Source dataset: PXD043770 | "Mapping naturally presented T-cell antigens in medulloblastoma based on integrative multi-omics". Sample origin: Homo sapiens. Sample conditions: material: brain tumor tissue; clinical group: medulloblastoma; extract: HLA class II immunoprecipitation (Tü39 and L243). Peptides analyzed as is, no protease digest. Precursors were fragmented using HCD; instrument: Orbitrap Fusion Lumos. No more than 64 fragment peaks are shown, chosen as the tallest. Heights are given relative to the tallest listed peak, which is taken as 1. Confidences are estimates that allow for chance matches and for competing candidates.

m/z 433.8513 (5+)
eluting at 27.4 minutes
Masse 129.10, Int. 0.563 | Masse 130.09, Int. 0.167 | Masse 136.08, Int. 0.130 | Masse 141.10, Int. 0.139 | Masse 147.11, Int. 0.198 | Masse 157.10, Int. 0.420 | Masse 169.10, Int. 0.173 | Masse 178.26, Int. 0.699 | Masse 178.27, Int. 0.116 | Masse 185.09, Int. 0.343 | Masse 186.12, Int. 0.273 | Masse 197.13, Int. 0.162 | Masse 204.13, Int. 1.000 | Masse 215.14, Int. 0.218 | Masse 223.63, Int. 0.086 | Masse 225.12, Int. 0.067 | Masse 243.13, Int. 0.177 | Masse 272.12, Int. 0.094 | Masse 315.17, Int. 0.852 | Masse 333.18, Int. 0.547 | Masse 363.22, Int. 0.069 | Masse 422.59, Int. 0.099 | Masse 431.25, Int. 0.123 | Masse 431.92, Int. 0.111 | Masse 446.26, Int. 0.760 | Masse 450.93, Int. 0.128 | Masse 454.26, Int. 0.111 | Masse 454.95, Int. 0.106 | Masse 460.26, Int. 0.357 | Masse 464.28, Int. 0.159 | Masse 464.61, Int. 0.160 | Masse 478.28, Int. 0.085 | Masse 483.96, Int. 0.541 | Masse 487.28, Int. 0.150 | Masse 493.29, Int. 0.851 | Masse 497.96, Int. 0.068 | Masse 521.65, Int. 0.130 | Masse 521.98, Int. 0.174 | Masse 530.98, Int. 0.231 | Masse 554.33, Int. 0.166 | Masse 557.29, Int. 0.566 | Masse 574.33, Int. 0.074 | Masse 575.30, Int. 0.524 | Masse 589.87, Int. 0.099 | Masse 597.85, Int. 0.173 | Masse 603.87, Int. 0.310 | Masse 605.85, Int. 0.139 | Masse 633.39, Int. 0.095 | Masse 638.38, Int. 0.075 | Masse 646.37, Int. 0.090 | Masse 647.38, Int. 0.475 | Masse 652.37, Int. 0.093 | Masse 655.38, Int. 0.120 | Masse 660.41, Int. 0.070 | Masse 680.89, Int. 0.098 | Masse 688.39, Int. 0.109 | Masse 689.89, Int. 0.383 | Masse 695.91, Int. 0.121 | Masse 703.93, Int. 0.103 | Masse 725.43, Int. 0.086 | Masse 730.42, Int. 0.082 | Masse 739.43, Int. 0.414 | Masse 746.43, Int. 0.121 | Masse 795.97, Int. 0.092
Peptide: SPSPKRATKKEPAVLELEGK, probability 99%
Modifications: none
Elemental formula: C95H165N27O30
Precursor error: -0.7 ppm
From protein: Adenylyl cyclase-associated protein 1 (CAP1, Q01518)
Species: Homo sapiens
Measured neutral mass: 2164.220 Da
Residues the ladder does not order: S1-P2, P4-E11, P12-A13
Annotated peaks:
y1-18 129.10
y1-17 130.09
int(PA-28) 141.10
y1 147.11
a2 157.10
int(PA) 169.10
b2 185.09
y2-18 186.12
y2 204.13
int(LE-28) 215.14
y4(2+) 223.63
int(LE-18) 225.12
int(LE) 243.13
b3 272.12
y3-18 315.17
y3 333.18
y4 446.26
b13(3+) 460.26
b14(3+) 493.29
b15(3+) 530.98
y5-18 557.29
y5 575.30
b11(2+) 605.85
b13-18(2+) 680.89
y6 688.39
b13(2+) 689.89
b14-18(2+) 730.42
b14(2+) 739.43
b15(2+) 795.97